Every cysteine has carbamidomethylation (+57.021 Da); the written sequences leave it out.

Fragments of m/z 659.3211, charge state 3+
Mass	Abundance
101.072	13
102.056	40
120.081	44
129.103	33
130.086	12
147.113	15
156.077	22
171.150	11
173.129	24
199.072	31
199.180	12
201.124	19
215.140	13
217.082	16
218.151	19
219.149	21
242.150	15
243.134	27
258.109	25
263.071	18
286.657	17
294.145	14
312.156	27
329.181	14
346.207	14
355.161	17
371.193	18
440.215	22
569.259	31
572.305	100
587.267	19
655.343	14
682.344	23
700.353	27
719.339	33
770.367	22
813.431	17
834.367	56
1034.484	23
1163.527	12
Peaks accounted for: y1 = 147.113, y2 = 218.151, y3 = 346.207, y5 = 572.305, y5++ = 286.657, y6 = 719.339, y7 = 834.367, y9 = 1034.484, y10 = 1163.527, b2 = 217.082, b5 = 587.267, b6 = 700.353, b7 = 813.431, y1-H2O = 129.103, y1-NH3 = 130.086, y2-NH3 = 201.124, y3-NH3 = 329.181, y6-CH4SO = 655.343, y7-CH4SO = 770.367, b2-H2O = 199.072, b3-H2O = 312.156, b4-H2O = 440.215, b5-H2O = 569.259, b6-H2O = 682.344, a1 = 102.056, EL-CO internal = 215.140, LQ internal = 242.150, EL internal = 243.134, QE internal = 258.109, DM(ox) internal = 263.071, PEQ internal = 355.161, LQE internal = 371.193, imm(Q) = 101.072
First choice: ESLQELIESLDM(ox)PEQAK
Estimated probability: 99%
Mods: oxidation on M12 | Chemical formula: C83H138N20O33S | Calculated mass: 1974.9456 Da | Mass error: -2.1 ppm | Matched intensity: 84%

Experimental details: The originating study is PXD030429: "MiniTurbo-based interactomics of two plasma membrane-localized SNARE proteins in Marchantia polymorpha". Species sampled: Marchantia polymorpha. Proteins were digested with trypsin. Spectra were recorded on Q Exactive using HCD fragmentation.